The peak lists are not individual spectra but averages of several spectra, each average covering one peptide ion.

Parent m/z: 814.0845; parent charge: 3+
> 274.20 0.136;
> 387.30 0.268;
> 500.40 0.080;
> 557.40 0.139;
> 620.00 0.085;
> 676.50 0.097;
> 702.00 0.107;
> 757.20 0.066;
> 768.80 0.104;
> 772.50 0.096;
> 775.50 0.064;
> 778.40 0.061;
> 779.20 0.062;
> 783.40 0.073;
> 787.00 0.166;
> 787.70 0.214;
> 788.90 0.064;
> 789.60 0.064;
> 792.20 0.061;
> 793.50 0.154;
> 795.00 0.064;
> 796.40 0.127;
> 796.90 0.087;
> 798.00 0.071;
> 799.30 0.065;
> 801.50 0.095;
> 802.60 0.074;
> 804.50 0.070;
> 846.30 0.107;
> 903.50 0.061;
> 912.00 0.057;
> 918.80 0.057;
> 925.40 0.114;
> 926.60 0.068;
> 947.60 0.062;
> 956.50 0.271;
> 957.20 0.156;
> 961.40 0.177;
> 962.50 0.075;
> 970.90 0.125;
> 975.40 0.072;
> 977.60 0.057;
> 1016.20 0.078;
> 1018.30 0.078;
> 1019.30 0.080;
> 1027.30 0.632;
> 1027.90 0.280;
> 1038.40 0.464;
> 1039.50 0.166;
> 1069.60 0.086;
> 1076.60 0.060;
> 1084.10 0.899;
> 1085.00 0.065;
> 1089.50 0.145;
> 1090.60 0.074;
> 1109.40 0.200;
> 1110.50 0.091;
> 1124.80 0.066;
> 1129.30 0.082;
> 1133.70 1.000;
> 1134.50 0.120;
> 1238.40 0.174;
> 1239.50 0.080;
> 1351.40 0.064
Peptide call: Q[Gln->pyro-Glu]NLSKEELIAELQDC[Carbamidomethyl]EGLIVR
P(correct): 98%
PTMs: cyclisation to pyroglutamate on Q1 and carbamidomethylation on C15 | Formula: C104H174N28O37S | Calculated mass: 2439.2315 Da | Explained intensity: 59% | Organism: Rattus norvegicus | Residues the ladder does not order: Q1-L8, C15-E16
Fragment matches: 1133.70: b20++, 1084.10: b19++, 1027.30: b18++, 1038.40: b9, 387.30: y3, 1109.40: b10, 961.40: y8, 1238.40: b11, 1039.50: b9 13C, 1089.50: y9, 557.40: y5, 274.20: y2, 970.90: b17++, 925.40: b8, 702.00: y12++, 846.30: y7, 676.50: b12++, 1110.50: b10 13C, 620.00: b11++, 1239.50: b11 13C, 500.40: y4, 962.50: y8 13C, 1090.60: y9 13C, 926.60: b8 13C

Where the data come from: The analysed material came from Rattus norvegicus. The spectra were recorded with CID fragmentation. Fragment tolerance: 0.5 m/z.